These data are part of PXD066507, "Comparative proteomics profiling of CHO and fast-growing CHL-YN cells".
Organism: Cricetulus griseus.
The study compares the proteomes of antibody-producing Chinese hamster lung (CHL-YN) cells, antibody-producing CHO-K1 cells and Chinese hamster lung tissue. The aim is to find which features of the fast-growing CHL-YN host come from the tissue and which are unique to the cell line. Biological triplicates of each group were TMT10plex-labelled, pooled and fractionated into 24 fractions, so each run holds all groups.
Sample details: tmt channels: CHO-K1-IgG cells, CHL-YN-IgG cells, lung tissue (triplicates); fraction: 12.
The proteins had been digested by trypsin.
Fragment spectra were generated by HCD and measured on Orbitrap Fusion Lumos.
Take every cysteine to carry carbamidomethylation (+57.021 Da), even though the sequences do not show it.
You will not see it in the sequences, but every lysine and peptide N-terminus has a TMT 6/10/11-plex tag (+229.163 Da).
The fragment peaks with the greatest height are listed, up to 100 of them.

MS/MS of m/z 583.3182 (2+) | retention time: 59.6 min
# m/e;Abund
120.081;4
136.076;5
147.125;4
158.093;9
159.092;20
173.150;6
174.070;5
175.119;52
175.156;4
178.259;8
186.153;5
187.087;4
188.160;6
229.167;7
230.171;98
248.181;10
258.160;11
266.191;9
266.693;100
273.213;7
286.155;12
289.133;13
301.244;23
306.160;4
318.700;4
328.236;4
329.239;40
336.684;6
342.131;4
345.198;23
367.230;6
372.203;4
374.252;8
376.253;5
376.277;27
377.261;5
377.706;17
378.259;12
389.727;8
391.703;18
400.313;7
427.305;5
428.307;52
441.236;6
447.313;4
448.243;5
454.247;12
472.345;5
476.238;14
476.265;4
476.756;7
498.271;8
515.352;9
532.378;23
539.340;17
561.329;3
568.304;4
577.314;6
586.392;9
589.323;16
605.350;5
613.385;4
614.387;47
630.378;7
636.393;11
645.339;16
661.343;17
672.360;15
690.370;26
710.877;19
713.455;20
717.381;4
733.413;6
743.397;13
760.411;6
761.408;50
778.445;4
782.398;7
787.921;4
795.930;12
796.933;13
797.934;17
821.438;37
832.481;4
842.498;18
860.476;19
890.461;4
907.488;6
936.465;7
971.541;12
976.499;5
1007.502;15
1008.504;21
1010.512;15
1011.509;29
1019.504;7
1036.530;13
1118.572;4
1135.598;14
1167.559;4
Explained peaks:
y_1 +R 175.119
y_2 +M 306.160
y_4 +AV 476.265
y_5 +T 577.314
y_7 +ML 821.438
b_1 +D 345.198
b_2 +M 476.238
b_3 +L 589.323
b_4 +T 690.370
b_5 +A 761.408
b_6 +V 860.476
y_1-NH3 158.093
y_2-NH3 289.133
b_4-H2O 672.360
b_5-H2O 743.397
a_2 448.243
a_3 561.329
a_5 733.413
a_6 832.481
intact tag 230.171
Suggested sequence: DMLTAVMR
Match probability: 99%
Mods: only the fixed ones
Formula: C46[13C]4H89N12[15N]O14S2
Matched intensity: 30%
Cleavages seen: 7 of 7
Observed mass: 1164.622 Da
Probable second peptide in the scan: VVWVEEMDKR, 3+, precursor 583.66. Ions: b_2 428.307, y_2 532.378, b_3 614.387, b_4 713.455, y_4 778.445, b_5 842.498, y_5 907.488, b_6 971.541, y_6 1036.530, y_7 1135.598